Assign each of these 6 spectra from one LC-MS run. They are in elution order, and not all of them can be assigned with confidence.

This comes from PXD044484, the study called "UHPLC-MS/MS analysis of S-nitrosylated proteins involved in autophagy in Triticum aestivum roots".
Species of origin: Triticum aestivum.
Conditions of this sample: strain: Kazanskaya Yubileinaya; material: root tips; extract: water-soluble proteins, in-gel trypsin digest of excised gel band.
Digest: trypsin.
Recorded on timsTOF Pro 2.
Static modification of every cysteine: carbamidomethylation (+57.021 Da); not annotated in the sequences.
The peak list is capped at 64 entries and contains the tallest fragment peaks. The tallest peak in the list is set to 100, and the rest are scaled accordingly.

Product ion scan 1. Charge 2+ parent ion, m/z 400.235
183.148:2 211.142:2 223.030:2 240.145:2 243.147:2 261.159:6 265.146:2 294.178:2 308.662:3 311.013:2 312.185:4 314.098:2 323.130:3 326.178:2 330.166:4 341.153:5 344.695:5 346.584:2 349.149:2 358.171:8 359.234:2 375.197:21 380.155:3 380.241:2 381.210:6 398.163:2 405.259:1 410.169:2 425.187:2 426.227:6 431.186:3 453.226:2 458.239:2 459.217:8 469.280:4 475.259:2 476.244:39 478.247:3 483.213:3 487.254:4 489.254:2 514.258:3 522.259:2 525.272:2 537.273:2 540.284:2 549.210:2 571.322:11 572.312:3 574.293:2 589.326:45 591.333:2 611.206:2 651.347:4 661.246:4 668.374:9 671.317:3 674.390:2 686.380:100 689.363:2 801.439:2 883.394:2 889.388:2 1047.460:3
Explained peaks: y3 +NNK = 375.197, y4 +T = 476.244, y5 +L = 589.326, y6 +P = 686.380, b2 +IP = 211.142, y3-NH3 = 358.171, y4-H2O = 458.239, y4-NH3 = 459.217, y5-H2O = 571.322, y6-H2O = 668.374, a2 = 183.148
Assignment: IPLTNNK (near certain)
Modified residues: none
Residues whose order the peaks leave open: N5-K7

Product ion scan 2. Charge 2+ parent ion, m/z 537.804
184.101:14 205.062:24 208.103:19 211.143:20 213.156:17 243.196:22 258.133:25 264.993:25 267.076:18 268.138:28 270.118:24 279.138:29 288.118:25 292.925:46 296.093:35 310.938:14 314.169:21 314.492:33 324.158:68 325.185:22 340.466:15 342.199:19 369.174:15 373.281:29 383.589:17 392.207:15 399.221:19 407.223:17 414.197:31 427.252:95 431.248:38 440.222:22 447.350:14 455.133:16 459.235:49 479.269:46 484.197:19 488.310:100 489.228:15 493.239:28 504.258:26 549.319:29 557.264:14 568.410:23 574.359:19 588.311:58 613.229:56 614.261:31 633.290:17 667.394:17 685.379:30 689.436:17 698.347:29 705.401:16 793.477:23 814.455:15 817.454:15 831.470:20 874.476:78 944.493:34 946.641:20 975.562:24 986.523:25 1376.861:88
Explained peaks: y3 +LIK = 373.281, y4 +D = 488.310, y7 +ESL = 817.454, y8 +G = 874.476, y9-H2O++ = 479.269, b4-H2O = 369.174
Assignment: VTGESLDLIK (likely)

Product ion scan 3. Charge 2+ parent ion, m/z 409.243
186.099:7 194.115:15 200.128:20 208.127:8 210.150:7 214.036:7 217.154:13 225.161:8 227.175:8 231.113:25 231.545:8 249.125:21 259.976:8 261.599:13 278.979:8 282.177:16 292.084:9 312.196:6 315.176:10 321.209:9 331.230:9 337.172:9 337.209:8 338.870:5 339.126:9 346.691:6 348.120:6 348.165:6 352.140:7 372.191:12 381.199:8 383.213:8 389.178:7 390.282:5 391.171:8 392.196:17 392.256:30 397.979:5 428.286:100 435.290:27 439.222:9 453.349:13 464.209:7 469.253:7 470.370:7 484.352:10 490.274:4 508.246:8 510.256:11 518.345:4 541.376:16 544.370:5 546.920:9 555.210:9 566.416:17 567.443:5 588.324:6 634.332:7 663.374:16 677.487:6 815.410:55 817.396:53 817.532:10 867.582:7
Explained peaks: y3 +LAK = 331.230, y4 +P = 428.286, y5 +I = 541.376, b3-H2O = 372.191, b4-H2O = 469.253, a2 = 249.125
Assignment: EFIPLAK (toss-up)

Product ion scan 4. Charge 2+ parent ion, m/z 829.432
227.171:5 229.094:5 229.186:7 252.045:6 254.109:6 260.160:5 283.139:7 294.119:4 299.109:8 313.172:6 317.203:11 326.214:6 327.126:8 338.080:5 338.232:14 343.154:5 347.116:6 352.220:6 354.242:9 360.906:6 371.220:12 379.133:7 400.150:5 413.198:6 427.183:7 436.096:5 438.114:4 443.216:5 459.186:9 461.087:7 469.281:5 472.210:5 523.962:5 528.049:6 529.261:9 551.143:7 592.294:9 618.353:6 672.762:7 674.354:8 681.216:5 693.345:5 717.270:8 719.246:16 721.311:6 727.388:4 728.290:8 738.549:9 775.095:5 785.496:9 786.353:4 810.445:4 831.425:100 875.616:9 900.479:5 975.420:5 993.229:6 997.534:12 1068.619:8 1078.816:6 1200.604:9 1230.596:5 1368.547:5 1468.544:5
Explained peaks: -
Assignment: not identified

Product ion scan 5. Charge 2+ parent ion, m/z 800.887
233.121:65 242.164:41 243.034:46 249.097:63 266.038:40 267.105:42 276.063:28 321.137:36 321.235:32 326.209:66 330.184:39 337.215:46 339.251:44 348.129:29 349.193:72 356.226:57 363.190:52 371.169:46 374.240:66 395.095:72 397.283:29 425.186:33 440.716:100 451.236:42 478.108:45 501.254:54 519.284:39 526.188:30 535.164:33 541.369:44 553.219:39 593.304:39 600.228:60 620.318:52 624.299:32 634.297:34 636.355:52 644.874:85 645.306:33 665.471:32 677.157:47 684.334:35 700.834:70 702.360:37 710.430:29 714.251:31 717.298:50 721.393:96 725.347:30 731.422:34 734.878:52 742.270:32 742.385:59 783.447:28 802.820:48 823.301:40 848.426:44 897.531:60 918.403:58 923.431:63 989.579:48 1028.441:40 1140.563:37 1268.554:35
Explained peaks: y6 = 620.318, y8 +VE = 848.426, y10 +EY = 1140.563, y12++ +PY = 700.834
Assignment: SLPYEYVEESLGSK (toss-up)

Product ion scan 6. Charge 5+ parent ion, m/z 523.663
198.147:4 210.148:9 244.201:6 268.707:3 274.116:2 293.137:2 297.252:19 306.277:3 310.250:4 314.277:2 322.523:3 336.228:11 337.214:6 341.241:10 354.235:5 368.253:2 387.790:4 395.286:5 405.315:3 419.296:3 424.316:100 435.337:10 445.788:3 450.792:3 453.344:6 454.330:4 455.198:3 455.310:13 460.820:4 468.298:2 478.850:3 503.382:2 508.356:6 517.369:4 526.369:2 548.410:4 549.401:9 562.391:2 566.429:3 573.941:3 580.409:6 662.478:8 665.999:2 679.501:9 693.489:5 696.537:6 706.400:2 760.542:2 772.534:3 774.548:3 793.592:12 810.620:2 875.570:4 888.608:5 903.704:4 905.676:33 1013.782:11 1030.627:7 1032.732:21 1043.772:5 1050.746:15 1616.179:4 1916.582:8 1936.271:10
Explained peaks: -
Assignment: unidentified